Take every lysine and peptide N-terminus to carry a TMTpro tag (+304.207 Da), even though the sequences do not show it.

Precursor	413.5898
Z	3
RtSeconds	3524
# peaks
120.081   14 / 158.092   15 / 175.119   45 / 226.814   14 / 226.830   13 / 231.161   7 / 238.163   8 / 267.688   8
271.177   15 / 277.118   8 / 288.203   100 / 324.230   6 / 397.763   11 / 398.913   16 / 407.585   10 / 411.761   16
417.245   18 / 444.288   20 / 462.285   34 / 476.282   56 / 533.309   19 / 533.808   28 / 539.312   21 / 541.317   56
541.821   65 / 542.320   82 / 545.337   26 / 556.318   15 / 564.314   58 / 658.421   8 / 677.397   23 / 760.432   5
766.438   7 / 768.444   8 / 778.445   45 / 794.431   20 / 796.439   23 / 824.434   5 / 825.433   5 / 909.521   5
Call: RTIFELR
ID confidence: 99%
Also possible: none
Modifications: only the fixed ones
Elemental formula: C50[13C]7H96N14[15N]2O14
Bonds covered: 6 of 6
Precursor neutral mass: 1237.748 Da
Order not shown by the fragments: none
Annotation: y1 +R (175.12); y2 +L (288.20); y3 +E (417.25); y4 +F (564.31); y5 +I (677.40); y6 +T (778.45); b1^2 +R (231.16); b4^2 +TIF (411.76); b5^2 +E (476.28); y1-NH3 (158.09); y2-NH3 (271.18); y6-H2O (760.43); b2-NH3 (545.34); b3-NH3 (658.42); parent-H2O^3 (407.59); internal FE (277.12); F immonium (120.08)

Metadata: The enzyme used for digestion was trypsin. MS/MS acquired on Orbitrap Fusion Lumos.